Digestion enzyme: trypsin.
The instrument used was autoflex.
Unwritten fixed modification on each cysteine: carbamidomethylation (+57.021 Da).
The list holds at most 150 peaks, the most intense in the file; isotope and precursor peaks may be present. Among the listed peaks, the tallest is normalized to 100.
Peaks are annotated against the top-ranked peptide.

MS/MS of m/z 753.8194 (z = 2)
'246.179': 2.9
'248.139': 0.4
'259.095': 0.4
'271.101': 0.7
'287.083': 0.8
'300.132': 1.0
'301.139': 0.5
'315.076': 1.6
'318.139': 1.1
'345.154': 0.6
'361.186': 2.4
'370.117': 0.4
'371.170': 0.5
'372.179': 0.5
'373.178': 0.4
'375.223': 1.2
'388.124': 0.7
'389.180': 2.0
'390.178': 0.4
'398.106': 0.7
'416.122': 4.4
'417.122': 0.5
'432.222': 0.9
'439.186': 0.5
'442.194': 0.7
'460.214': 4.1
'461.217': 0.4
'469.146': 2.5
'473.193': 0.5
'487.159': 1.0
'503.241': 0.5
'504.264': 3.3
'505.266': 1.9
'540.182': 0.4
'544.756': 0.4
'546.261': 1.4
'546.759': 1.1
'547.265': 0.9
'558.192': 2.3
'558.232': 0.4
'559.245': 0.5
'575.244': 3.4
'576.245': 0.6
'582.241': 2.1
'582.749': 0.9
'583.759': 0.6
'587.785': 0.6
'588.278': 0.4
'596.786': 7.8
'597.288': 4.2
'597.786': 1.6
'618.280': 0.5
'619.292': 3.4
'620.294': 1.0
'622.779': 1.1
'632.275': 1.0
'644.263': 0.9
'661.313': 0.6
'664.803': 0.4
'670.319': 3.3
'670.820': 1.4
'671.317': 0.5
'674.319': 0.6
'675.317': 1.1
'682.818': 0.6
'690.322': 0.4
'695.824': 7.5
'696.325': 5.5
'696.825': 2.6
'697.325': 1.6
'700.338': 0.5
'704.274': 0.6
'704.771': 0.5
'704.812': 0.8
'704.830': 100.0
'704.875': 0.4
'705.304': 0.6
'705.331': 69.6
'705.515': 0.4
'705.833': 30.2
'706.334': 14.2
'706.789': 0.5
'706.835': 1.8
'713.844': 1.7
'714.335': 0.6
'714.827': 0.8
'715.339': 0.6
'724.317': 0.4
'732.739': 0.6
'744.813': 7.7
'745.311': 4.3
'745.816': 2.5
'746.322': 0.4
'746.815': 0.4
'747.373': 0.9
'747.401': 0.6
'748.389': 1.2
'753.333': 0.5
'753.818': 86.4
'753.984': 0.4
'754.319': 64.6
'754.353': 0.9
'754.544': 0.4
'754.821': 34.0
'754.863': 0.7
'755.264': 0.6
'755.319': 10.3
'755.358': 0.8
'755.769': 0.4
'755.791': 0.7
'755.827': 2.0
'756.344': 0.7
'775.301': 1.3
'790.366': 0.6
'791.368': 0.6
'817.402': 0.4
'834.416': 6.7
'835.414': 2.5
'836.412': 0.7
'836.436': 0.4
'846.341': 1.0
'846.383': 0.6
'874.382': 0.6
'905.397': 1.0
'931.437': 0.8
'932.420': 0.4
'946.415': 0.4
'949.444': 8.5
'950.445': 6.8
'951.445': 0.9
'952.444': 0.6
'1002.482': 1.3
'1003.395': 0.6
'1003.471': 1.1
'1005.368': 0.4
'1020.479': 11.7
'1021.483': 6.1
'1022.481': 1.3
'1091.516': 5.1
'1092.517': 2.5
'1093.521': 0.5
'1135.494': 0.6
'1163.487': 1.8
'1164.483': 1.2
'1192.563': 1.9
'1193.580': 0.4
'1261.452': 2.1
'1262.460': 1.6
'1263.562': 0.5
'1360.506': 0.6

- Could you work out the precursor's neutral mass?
  Evaluating 2 × (m/z − 1.00728) gives 1505.624 Da.

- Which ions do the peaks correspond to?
  y2 246.179, y3 375.223, y4 504.264, y5 619.292, y7 834.416, y8 949.444, y9 1020.479, y10 1091.516, y10²⁺ 546.261, y11 1192.563, y11²⁺ 596.786, y12²⁺ 670.319, b2 315.076, b3 416.122, b4 487.159, b5 558.192, b11 1261.452, y8-H2O 931.437, y8-NH3 932.420, y11-H2O²⁺ 587.785, y11-NH3²⁺ 588.278, y12-H2O²⁺ 661.313, b3-H3PO4 318.139, b3-H2O 398.106, b4-H3PO4 389.180, b4-H2O 469.146, b5-H3PO4 460.214, b5-H2O 540.182, b6-H3PO4 575.244, b8-H3PO4 790.366, b9-H3PO4 905.397, b11-H3PO4 1163.487, b11-H3PO4²⁺ 582.241, a3 388.124, p-H3PO4²⁺ 704.830, p-H2O²⁺ 744.813, p²⁺ 753.818, b3 iso1 417.122, b5-H3PO4 iso1 461.217, y4 iso1 505.266, y10²⁺ iso1 546.759, y10²⁺ iso2 547.265, b6-H3PO4 iso1 576.245, y11²⁺ iso1 597.288, y11²⁺ iso2 597.786, y5 iso1 620.294, y12²⁺ iso1 670.820, y12²⁺ iso2 671.317, p-H3PO4²⁺ iso1 705.331, p-H3PO4²⁺ iso2 705.833, p-H3PO4²⁺ iso3 706.334, p-H2O²⁺ iso1 745.311, p-H2O²⁺ iso2 745.816, p-H2O²⁺ iso3 746.322, p²⁺ iso1 754.319, p²⁺ iso2 754.821, p²⁺ iso3 755.319, y7 iso1 835.414, y7 iso2 836.412, y8 iso1 950.445, y8 iso2 951.445, y8 iso3 952.444, y9 iso1 1021.483, y9 iso2 1022.481, y10 iso1 1092.517, y10 iso2 1093.521, b11-H3PO4 iso1 1164.483, b11 iso1 1262.460

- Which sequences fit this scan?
  S(ph)FTAADSKDEEVK 99%